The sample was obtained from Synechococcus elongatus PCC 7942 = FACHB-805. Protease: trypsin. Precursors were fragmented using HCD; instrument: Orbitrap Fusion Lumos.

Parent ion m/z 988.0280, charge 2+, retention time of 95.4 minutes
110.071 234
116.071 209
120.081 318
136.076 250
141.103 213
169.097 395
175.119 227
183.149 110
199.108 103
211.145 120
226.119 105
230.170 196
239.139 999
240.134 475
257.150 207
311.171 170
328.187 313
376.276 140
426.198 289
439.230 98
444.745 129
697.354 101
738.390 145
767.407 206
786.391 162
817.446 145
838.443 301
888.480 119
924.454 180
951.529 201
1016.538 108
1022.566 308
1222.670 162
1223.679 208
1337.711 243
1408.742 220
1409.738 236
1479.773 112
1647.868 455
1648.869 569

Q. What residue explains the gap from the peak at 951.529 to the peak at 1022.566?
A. The gap equals 71.037 and corresponds to alanine (A), which has a residue mass of 71.037.

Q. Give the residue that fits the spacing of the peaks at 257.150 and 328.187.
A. A gap of 71.037 fits alanine (A), residue mass 71.037.

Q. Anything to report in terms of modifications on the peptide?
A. Yep: acetylation on the N-terminus.

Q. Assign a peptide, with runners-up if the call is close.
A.
- [Acetyl]-TLAPAAADSLAIAASGLTYR: 0.99

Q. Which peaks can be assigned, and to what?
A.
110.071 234 unknown
116.071 209 a1
120.081 318 unknown
136.076 250 Imm-Y
141.103 213 internal AP-CO
169.097 395 internal AP
175.119 227 y1
183.149 110 unknown
199.108 103 unknown
211.145 120 unknown
226.119 105 unknown
230.170 196 unknown
239.139 999 b2-H2O
240.134 475 internal APA
257.150 207 b2
311.171 170 internal APAA
328.187 313 b3
376.276 140 unknown
426.198 289 internal PAAAD
439.230 98 y3
444.745 129 unknown
697.354 101 unknown
738.390 145 unknown
767.407 206 y7
786.391 162 unknown
817.446 145 unknown
838.443 301 y8
888.480 119 unknown
924.454 180 unknown
951.529 201 y9
1016.538 108 unknown
1022.566 308 y10
1222.670 162 y12
1223.679 208 y12 iso1
1337.711 243 y13
1408.742 220 y14
1409.738 236 y14 iso1
1479.773 112 y15
1647.868 455 y17
1648.869 569 y17 iso1

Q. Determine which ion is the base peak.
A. m/z 239.139 is labelled b2-H2O, which refers to the first 2 residues (TL), charge 1+ after loss of water.

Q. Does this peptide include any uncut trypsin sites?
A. No, none.